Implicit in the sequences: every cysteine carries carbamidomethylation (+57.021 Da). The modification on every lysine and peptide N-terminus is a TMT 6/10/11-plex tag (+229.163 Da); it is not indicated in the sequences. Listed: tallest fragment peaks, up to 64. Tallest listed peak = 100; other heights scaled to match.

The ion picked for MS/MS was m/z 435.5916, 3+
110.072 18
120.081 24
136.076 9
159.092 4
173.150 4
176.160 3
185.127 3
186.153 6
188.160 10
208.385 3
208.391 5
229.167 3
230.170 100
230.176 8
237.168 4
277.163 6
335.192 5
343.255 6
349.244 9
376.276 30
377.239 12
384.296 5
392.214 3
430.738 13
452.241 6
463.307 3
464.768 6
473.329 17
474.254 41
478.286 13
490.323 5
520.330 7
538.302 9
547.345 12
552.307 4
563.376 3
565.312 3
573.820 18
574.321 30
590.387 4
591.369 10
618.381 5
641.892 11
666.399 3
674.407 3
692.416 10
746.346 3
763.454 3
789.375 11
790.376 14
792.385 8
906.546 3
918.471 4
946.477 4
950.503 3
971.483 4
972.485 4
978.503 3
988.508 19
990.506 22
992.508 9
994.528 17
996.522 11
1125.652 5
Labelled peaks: 376.276 is y1+; 463.307 is y2+; 591.369 is y3+; 230.170 is whole tag
Hits:
#1 VQQEQSK [55%]
#2 FLMYGSK picked at isotope +1 [10%]
The fragments do not clearly separate these candidates.
Neutral mass: 1303.753 Da

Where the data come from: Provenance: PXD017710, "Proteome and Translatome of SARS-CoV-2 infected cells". The specimen is from Homo sapiens. Sample details: run type: fraction series; material: cells; fraction: 7. Digestion: trypsin. Fragmentation was carried out by HCD, with Q Exactive HF as the instrument.